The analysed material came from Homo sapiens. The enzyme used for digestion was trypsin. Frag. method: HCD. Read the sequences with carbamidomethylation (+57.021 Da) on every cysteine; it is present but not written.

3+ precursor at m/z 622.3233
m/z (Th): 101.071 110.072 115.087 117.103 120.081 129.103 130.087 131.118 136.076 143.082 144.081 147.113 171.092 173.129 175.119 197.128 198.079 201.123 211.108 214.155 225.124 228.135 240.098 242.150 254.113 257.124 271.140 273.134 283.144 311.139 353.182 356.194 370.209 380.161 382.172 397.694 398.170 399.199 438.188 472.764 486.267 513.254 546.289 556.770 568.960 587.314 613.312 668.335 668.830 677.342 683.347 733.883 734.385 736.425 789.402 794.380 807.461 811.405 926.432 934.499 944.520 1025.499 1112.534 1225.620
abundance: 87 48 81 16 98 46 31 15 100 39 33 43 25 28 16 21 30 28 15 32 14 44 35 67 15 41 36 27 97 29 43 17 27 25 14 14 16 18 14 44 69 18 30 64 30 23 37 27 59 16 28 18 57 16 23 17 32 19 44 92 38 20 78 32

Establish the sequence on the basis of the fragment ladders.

Since the precursor at m/z 622.3233 has charge 3+, its neutral mass is 1863.948 Da.

Beginning at water plus a proton (19.018), read the y ions from the C-terminus:
y1 147.113: +128.095 = K
y ion 546.289: +399.176 = an unresolved gap
y ion 683.347: +137.058 = H
y ion 811.405: +128.058 = Q
y ion 926.432: +115.027 = D
y ion 1025.499: +99.067 = V
y ion 1112.534: +87.035 = S
y ion 1225.620: +113.086 = L/I
From the last y ion to the whole peptide (MH+): 639.34 = an unresolved gap

b series from the N-terminal end, starting value H+ (1.007):
b ion 143.082: +142.075 = a mass that would fit A + A
b ion 271.140: +128.058 = Q
b ion 399.199: +128.059 = Q

The complement of y 1225.620 lies 241.14 from b 399.199: possibly L/I + Q (order not shown)

Reading, N- to C-terminus: [gap 142.075]QQ[gap 241.14]LSVDQH[gap 399.176]K (unresolved stretches are given as masses). L is written for L/I.

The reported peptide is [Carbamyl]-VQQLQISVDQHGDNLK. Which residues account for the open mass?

142.075 = [Carbamyl]-V (calculated 142.074)
241.14 = LQ (calculated 241.143)
399.176 = GDNL (calculated 399.175)
The peptide's calculated mass is 1863.944 Da.

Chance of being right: 0.99
Fragment matches: 101.071: Imm-Q; 110.072: Imm-H; 115.087: a(1); 129.103: y(1)-H2O; 130.087: y(1)-NH3; 143.082: b(1); 147.113: y(1); 254.113: b(2)-NH3; 271.140: b(2); 370.209: internal QQL; 382.172: b(3)-NH3; 397.694: y(7)-NH3++; 399.199: b(3); 513.254: y(9)++; 546.289: y(5); 556.770: y(10)++; 613.312: y(11)++; 668.335: y(12)-H2O++; 668.830: y(12)-NH3++; 677.342: y(12)++; 683.347: y(6); 733.883: y(13)++; 789.402: y(14)-NH3++; 794.380: y(7)-NH3; 811.405: y(7); 926.432: y(8); 1025.499: y(9); 1112.534: y(10); 1225.620: y(11)